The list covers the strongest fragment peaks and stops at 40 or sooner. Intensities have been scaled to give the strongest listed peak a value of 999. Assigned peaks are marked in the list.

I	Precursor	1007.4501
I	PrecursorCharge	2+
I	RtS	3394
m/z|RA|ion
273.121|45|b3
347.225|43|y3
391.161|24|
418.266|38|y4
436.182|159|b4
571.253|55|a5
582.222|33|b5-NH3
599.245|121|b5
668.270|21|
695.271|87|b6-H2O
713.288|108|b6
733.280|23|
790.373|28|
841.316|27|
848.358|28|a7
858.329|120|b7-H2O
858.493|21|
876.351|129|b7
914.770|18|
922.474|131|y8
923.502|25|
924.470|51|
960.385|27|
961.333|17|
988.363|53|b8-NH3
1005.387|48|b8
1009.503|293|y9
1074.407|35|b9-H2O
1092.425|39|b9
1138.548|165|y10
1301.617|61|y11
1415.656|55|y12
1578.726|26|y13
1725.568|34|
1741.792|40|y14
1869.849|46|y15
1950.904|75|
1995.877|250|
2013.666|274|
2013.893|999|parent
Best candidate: GSQYYNYESPM[Oxidation]M[Oxidation]LALSK
P(correct): 99%
Other contenders: none
Modified residues: oxidation on M11 and oxidation on M12 | Molecular formula: C88H132N20O30S2 | Calculated mass: 2012.8860 Da | Explained intensity: 76% | From protein: Hemopexin (hpxb, A0A8D0ARE1)

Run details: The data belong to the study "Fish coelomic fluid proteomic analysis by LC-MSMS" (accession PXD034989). Digestion protease: trypsin. Mass spectrometer used: timsTOF Pro.